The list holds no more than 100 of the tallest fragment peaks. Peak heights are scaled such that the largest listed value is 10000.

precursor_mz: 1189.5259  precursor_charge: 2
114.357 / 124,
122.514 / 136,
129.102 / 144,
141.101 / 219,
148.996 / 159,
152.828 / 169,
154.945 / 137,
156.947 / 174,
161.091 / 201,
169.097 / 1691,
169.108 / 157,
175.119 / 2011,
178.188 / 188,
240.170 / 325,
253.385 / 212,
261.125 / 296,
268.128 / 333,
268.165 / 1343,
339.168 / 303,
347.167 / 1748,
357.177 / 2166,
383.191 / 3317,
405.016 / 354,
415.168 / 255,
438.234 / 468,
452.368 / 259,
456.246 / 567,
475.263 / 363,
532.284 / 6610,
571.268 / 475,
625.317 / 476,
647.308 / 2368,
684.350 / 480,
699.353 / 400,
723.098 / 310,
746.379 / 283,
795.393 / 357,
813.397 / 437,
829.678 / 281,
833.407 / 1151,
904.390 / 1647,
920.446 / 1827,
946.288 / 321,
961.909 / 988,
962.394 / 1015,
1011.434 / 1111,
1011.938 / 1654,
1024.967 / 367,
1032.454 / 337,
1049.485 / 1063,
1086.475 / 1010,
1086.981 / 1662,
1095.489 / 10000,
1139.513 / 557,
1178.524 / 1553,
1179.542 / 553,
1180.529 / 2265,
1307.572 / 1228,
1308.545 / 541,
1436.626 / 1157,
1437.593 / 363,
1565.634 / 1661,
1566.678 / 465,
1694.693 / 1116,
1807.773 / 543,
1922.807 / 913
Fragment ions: 175.119 [y1 +R] | 347.167 [y3 +GD] | 475.263 [y4 +K] | 532.284 [y5 +G] | 647.308 [y6 +D] | 746.379 [y7 +V] | 833.407 [y8 +S] | 920.446 [y9 +S] | 1049.485 [y10 +E] | 1178.524 [y11 +E] | 1307.572 [y12 +E] | 1436.626 [y13 +E] | 1565.634 [y14 +E] | 1694.693 [y15 +E] | 1807.773 [y16 +L] | 904.390 [y16²⁺] | 1922.807 [y17 +D] | 961.909 [y17²⁺] | 1011.434 [y18²⁺ +V] | 1095.489 [y20²⁺ +PA] | 357.177 [b4] | 456.246 [b5 +V] | 571.268 [b6 +D] | 684.350 [b7 +L] | 813.397 [b8 +E] | 1032.454 [y10-NH3] | 1086.475 [y20-H2O²⁺] | 1086.981 [y20-NH3²⁺] | 268.128 [b3-H2O] | 339.168 [b4-H2O] | 438.234 [b5-H2O] | 795.393 [b8-H2O] | 161.091 [a2] | 1180.529 [prec-H2O²⁺] | 141.101 [int PA-CO] | 169.097 [int PA] | 268.165 [int PAV] | 383.191 [int PAVD] | 625.317 [int PAVDLE] | 1011.938 [y18²⁺ 13C]
Ranking:
- TSPAVDLEEEEEESSVDGKGDR, probability 99%
Molecular formula: C95H152N26O45; Cleavages seen: 18 of 21; From protein: Pleckstrin homology domain-containing family G member 5 (PLEKHG5, O94827); Location: 31-52; Organism: Homo sapiens; Order taken from the database: T1-S2, P3-A4, G20-D21

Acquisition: Organism(s): Homo sapiens. Enzymatic digestion was performed using trypsin. Precursors were fragmented using HCD.